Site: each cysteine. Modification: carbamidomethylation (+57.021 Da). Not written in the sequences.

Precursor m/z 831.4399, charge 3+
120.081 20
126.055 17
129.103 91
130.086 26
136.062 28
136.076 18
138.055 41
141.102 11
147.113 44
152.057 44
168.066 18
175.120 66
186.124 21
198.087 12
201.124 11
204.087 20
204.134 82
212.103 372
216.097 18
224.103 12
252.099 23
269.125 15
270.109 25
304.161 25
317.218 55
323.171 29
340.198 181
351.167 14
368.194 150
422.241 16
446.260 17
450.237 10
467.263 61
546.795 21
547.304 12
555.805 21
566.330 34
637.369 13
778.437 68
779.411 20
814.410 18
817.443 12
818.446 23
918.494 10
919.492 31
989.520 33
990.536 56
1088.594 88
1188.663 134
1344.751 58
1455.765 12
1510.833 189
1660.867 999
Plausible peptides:
- FSGTNIAAGKAMGVVVATGVNTEIGK 90%
Formula: C108H182N30O35S | Explained intensity: 15% | Bonds covered: 9 of 25 | From protein: Sarcoplasmic/endoplasmic reticulum calcium ATPase 2 (Atp2a2, O55143) | Location: 209-234 | Observed mass: 2491.298 Da | Termini: one end was not made by the enzyme | Residues whose order the peaks leave open: F1-V15, G19-N21
Annotation: y1 at 147.113 | y2 at 204.134 | y3 at 317.218 | y4 at 446.260 | y5 at 547.304 | y8 at 817.443 | y9 at 918.494 | y10 at 989.520 | y11 at 1088.594 | y1-H2O at 129.103 | y1-NH3 at 130.086 | y2-H2O at 186.124 | b17-NH3^2+ at 779.411 | immonium F at 120.081

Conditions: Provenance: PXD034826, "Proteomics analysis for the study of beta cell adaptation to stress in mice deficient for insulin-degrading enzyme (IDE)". The biological source of the sample is Mus musculus. Proteins were cut into peptides with trypsin. Source instrument: timsTOF. Note that fragments of known charge are reported as if singly charged.